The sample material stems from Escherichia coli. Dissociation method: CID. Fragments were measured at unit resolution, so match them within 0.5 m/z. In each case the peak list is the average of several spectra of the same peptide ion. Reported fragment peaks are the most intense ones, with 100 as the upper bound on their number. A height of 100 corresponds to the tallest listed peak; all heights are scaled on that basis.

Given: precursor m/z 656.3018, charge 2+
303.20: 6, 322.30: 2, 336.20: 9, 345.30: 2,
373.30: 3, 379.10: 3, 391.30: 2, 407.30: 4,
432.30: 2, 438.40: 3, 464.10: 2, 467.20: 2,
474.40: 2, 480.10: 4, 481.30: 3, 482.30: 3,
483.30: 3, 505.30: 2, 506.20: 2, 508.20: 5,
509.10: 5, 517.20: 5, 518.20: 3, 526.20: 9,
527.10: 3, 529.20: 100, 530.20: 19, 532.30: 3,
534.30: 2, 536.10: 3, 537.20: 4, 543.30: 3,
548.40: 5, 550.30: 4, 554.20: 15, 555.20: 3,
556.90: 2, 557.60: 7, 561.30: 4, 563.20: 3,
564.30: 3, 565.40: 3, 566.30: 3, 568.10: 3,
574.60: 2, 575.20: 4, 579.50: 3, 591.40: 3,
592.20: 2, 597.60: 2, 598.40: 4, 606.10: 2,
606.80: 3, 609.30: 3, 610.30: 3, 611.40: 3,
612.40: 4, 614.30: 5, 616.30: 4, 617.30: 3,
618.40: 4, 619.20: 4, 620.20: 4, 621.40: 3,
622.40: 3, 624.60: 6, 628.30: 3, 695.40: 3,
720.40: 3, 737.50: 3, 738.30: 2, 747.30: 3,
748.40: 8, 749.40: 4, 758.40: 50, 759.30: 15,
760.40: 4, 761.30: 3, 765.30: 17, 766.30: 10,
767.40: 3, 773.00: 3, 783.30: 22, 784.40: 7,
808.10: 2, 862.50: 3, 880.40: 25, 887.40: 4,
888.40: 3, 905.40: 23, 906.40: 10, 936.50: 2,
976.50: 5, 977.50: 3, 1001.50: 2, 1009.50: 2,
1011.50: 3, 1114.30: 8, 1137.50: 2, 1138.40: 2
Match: YGDAFTQPEQR (0.99)
Modifications: none; Elemental formula: C57H82N16O20; Calculated monoisotopic mass: 1310.5891 Da; Intensity explained: 56%; Bonds covered: 7 of 10; Protein: Uncharacterized protein YbcH (ybcH, P37325); Protein positions: 62-72; Order taken from the database: Y1-D3, T6-Q7
Labelled peaks:
* 303.20 = y2
* 336.20 = b3
* 432.30 = y3
* 526.20 = a5
* 529.20 = y4
* 530.20 = y4 iso1
* 554.20 = b5
* 555.20 = b5 iso1
* 758.40 = y6
* 759.30 = y6 iso1
* 765.30 = b7-H2O
* 783.30 = b7
* 784.40 = b7 iso1
* 880.40 = b8
* 905.40 = y7
* 906.40 = y7 iso1
* 976.50 = y8
* 977.50 = y8 iso1
* 1009.50 = b9
* 1137.50 = b10